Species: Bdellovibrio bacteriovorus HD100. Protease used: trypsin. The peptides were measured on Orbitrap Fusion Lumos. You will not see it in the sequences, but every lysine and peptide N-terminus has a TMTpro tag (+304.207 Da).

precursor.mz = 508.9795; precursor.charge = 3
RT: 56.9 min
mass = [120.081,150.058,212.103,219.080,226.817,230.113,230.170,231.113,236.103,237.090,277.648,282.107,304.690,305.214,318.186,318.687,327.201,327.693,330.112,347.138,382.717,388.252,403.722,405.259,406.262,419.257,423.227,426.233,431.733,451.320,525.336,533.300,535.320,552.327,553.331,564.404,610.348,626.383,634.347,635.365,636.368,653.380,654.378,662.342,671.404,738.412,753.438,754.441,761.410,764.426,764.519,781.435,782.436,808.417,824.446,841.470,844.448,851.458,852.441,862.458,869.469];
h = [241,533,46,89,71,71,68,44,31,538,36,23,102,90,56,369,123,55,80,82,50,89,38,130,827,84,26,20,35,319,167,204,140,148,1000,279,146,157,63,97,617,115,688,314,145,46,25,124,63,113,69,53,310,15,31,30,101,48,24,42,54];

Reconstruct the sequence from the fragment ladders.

From precursor m/z 508.9795 and charge 3+, the neutral mass comes to 1523.917 Da.

Series: y; read from: C-terminus; start: water plus a proton (19.018):
y1 451.320: +432.302 = K(+304.21)
y2 564.404: +113.084 = L/I
y4 764.519: +200.115 = a gap that fits L/I + S, or T + V (order open)
Intact peptide (MH+) less the final y ion: 760.40 = unidentified residues

b ladder from the N-terminus, baseline proton = 1.007:
b1 419.257: +418.250 = N with the terminal +304.21
b2 533.300: +114.043 = N
b3 662.342: +129.042 = E
b4 761.410: +99.068 = V
b5 862.458: +101.048 = T
Remainder from the last b ion to MH+ minus water: 644.46 = unidentified residues

b 862.458 plus y 564.404 differs from the neutral mass plus two protons by 99.07 = V

The matched peptide is NNEVTVLK, calculated mass 1523.917 Da. Caveat: nothing in these steps tells L from I.

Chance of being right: 99%
Fragment annotation: 305.21 whole tag, 419.26 b1, 451.32 y1, 533.30 b2, 564.40 y2, 634.35 a3, 662.34 b3, 761.41 b4, 764.52 y4, 844.45 b5-H2O, 862.46 b5